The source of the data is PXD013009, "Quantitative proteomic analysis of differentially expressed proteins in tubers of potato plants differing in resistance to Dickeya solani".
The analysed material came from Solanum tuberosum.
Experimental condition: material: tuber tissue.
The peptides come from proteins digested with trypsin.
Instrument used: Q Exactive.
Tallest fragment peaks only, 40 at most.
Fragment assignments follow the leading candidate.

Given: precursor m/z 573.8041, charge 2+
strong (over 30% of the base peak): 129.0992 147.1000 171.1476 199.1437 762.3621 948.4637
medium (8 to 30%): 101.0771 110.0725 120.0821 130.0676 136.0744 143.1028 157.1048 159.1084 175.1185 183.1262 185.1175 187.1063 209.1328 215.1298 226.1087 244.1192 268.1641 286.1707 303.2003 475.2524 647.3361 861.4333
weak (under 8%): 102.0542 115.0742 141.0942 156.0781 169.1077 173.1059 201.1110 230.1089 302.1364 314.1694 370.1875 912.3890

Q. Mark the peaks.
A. 303.2003 y3, 475.2524 y5, 647.3361 y7, 762.3621 y8, 861.4333 y9, 948.4637 y10, 199.1437 b2, 286.1707 b3, 268.1641 b3-H2O, 171.1476 a2, 187.1063 int. VS, 302.1364 int. SVD

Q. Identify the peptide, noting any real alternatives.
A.
* VVSVDATGDGVK | 99%

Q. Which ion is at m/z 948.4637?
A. That peak, m/z 948.4637, is y10: the last 10 residues (SVDATGDGVK), charge 1+.